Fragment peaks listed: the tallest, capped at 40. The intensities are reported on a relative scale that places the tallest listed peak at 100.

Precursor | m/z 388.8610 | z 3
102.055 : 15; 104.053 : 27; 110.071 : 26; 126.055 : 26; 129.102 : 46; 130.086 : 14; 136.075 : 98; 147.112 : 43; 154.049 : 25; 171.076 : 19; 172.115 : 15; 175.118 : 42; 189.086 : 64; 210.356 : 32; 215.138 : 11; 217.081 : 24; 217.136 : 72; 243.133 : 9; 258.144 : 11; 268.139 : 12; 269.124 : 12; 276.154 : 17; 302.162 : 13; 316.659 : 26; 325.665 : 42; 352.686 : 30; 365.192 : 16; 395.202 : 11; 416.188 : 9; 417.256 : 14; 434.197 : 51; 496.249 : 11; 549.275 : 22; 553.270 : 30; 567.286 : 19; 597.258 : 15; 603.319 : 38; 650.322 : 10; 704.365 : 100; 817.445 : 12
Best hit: SEMITGENKR
Confidence: 99%
Competing matches: none found
Theoretical neutral mass: 1163.5605 Da | Bonds covered: 6 of 9 | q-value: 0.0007 | Residues the ladder does not order: S1-E2, G6-E7, N8-K9
Fragment annotation: 102.055 is immonium E | 104.053 is immonium M | 175.118 is y1 | 189.086 is a2 | 217.081 is b2 | 302.162 is y5(2+) | 352.686 is y6(2+) | 417.256 is y3 | 603.319 is y5 | 704.365 is y6 | 817.445 is y7

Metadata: Source species: Actinia fragacea. For digestion, trypsin was used. The spectra were recorded on Q Exactive HF.